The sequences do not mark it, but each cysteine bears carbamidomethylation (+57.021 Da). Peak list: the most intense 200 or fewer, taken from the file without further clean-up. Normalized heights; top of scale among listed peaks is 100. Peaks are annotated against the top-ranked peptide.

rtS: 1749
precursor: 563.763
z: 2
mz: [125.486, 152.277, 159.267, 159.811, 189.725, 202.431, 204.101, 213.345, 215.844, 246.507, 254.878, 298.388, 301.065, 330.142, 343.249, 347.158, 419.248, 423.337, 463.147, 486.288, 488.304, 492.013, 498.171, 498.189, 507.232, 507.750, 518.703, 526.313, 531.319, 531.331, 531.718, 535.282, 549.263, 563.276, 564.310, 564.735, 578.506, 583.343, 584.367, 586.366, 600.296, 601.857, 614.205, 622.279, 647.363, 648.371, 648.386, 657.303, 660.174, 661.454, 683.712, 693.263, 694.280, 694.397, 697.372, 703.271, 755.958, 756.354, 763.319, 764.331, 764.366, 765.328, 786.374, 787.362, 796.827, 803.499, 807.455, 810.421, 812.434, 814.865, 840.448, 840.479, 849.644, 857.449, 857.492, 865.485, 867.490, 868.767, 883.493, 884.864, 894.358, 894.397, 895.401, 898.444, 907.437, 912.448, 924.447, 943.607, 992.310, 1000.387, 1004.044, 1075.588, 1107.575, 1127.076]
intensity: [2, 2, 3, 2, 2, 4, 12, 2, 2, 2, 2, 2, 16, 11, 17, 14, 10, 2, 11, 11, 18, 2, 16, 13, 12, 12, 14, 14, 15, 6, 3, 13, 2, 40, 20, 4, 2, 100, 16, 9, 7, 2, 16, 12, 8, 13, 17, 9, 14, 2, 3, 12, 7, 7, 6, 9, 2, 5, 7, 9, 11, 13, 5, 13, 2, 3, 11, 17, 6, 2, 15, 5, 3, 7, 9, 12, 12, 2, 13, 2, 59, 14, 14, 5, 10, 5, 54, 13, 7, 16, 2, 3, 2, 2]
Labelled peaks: 531.331 = y5, 694.397 = y6 +Y, 924.447 = y8 +DD, 895.401 = b8
Candidates, best first: {"AMDDYSVIGR": "90%"}
Mods: none | Elemental formula: C47H75N13O17S | Share of listed intensity explained: 8% | Backbone bonds with an ion: 4 of 9 | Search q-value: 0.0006 | Source protein: Selenocysteine-specific elongation factor (EEFSEC, P57772) | Residues: 482-491 | Taxon: Homo sapiens | Neutral mass: 1125.511 Da | Residues the ladder does not order: A1-M2, S6-I8, G9-R10

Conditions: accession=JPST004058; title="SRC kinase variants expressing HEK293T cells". Species sampled: Homo sapiens. Recorded for this sample: strain: HEK293T; material: cell lysate; extract: TiO2 phosphopeptide enrichment. The digesting enzyme was trypsin.